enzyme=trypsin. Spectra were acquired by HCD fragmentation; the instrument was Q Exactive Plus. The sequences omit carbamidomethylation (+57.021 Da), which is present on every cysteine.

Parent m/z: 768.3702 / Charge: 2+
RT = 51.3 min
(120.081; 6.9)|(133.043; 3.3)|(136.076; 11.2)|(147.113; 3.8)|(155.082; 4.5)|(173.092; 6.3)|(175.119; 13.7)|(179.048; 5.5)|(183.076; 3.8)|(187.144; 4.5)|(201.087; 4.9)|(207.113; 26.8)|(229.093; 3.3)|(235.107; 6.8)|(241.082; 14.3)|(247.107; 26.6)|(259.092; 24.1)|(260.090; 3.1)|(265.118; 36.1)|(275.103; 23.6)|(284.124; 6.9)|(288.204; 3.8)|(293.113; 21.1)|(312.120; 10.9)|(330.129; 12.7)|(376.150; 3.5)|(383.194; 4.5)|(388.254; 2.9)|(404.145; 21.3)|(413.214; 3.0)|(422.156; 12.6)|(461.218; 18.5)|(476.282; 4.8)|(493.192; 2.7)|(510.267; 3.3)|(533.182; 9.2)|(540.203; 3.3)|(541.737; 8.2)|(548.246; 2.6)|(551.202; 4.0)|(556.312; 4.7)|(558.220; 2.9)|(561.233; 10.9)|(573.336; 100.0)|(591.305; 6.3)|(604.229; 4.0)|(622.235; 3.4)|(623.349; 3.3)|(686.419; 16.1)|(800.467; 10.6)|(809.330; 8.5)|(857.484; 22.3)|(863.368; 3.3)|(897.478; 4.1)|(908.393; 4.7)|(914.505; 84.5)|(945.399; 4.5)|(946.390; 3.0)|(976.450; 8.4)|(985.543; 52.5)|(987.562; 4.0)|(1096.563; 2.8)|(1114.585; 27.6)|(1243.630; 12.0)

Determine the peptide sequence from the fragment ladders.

The precursor's neutral mass is 1534.726 Da, given m/z 768.3702 and charge 2+.

y series (read from the C-terminus; start 19.018, water plus a proton):
y1 175.119: +156.101 = R
y2 288.204: +113.085 = L/I
y4 476.282: +188.078 = a gap that could be G + M, or S + T
y5 573.336: +97.054 = P
y6 686.419: +113.083 = L/I
y7 800.467: +114.048 = N
y8 857.484: +57.017 = G
y9 914.505: +57.021 = G
y10 985.543: +71.038 = A
y11 1114.585: +129.042 = E
y12 1243.630: +129.045 = E
Gap between the last y ion and the whole peptide (MH+): 292.10 = a gap that could be E + Y

Start at 1.007 (a proton) and follow the b series from the N-terminus:
b2 293.113: +292.106 = a gap that could be E + Y
b3 422.156: +129.043 = E
b4 551.202: +129.046 = E
b5 622.235: +71.033 = A

These singly charged ions give only part of the sequence: [292.106 Da]EEAGGNLP[188.078 Da]LR. Mass does not tell L from I, so L stands for either.

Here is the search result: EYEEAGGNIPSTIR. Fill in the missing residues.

292.106 = EY (calculated 292.106)
188.078 = ST (calculated 188.080)
Calculated mass 1534.726 Da; observed 1534.726 Da.

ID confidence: 99%
Fragment annotation:
- 175.119: y(1)
- 288.204: y(2)
- 476.282: y(4)
- 573.336: y(5)
- 686.419: y(6)
- 800.467: y(7)
- 857.484: y(8)
- 914.505: y(9)
- 985.543: y(10)
- 1114.585: y(11)
- 1243.630: y(12)
- 293.113: b(2)
- 422.156: b(3)
- 551.202: b(4)
- 622.235: b(5)
- 556.312: y(5)-17
- 897.478: y(9)-17
- 275.103: b(2)-18
- 404.145: b(3)-18
- 604.229: b(5)-18
- 945.399: b(9)-18
- 265.118: a(2)
- 173.092: int(EA-28)
- 183.076: int(EA-18)
- 201.087: int(EA)
- 229.093: int(GGN)
- 241.082: int(EE-18)
- 259.092: int(EE)
- 312.120: int(EEA-18)
- 330.129: int(EEA)
- 493.192: int(YEEA)
- 136.076: Y immonium